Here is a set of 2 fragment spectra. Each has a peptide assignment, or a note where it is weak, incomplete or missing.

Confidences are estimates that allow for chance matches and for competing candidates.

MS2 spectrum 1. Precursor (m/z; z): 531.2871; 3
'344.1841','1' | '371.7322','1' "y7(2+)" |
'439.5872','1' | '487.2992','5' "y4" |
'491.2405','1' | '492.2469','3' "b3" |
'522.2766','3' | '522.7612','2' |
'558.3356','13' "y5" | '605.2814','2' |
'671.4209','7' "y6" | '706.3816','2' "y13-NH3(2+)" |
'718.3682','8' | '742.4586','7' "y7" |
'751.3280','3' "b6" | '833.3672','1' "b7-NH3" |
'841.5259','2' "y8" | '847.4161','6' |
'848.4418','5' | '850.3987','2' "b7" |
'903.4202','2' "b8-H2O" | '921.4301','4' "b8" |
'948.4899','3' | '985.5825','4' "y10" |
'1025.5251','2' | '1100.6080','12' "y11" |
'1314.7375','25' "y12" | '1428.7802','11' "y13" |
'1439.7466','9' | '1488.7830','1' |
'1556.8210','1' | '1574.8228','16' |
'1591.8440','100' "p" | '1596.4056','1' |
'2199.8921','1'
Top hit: YNK(+86.04)DGSVAIASKPR
Certainty: moderate, 75%
Could also be: something unlisted - very weak, 25%

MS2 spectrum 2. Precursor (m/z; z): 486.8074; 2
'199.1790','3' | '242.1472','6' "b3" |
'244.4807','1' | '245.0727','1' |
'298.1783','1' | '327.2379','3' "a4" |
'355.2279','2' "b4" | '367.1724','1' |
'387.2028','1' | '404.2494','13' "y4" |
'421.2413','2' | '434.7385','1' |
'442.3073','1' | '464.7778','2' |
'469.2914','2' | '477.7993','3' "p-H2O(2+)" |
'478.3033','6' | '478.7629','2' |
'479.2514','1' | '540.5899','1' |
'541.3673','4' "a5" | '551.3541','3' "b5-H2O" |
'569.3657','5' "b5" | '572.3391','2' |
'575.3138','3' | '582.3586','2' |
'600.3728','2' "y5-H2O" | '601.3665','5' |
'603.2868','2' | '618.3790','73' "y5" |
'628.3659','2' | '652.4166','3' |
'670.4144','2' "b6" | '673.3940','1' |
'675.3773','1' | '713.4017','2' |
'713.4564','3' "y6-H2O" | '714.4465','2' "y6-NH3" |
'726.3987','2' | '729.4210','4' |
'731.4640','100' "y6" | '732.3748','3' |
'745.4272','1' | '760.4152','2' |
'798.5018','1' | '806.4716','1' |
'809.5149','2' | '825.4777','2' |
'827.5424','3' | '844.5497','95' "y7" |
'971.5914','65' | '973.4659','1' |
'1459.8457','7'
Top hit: GALLK(+86.04)TGVK
Certainty: strong, 90%
Formula: C44H81N11O13
Intensity explained: 69%

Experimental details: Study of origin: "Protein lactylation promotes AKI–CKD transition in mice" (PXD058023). Derived from Mus musculus. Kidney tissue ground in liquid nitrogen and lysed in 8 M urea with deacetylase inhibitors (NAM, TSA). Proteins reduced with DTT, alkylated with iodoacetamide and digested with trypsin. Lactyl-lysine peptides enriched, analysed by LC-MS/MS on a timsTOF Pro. Enzyme: trypsin. Run on timsTOF Pro. Fragments with a clear isotope pattern were recalculated as singly charged ions.